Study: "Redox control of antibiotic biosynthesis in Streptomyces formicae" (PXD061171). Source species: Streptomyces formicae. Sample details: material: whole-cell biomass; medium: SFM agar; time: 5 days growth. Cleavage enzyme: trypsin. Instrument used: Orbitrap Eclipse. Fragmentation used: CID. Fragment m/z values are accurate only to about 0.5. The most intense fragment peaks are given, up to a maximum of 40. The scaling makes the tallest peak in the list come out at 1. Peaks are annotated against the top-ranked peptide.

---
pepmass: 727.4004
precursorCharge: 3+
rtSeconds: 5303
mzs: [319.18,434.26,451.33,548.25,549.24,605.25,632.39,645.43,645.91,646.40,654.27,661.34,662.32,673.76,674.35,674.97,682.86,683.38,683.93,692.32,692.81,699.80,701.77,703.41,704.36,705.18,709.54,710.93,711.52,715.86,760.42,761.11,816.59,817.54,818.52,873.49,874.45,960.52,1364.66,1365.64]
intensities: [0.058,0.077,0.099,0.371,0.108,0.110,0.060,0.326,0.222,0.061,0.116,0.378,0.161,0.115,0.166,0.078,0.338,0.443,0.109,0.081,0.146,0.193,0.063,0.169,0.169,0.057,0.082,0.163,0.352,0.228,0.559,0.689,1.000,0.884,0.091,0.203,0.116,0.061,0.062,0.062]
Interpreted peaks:
* 319.18 = y3 +GSR
* 434.26 = y4 +D
* 548.25 = y5 +N
* 661.34 = y6 +I
* 760.42 = y7 +V
* 873.49 = y8 +L
* 1364.66 = y13
* 682.86 = y13^2
* 632.39 = b3 +[+304.2071]-LVD
* 703.41 = b4 +A
* 816.59 = b5 +L
* 654.27 = b10^2
* 710.93 = b11^2 +L
* 960.52 = b16^2
* 673.76 = y13-H2O^2
* 645.43 = b10-H2O^2
* 701.77 = b11-H2O^2
* 549.24 = y5 13C
* 662.32 = y6 13C
* 874.45 = y8 13C
* 1365.64 = y13 13C
Top candidate: [+304.2071]-LVDALPSGSYLVINDGSR, near certain
Calculated mass: 2179.1809 Da; Precursor error: -0.7 ppm; Explained intensity: 52%; Protein match: S-adenosyl methyltransferase (KY5_7088, A0A291QKR7); Protein positions: 184-201; Residues whose order the peaks leave open: L1-D3, P6-Y10, S17-R18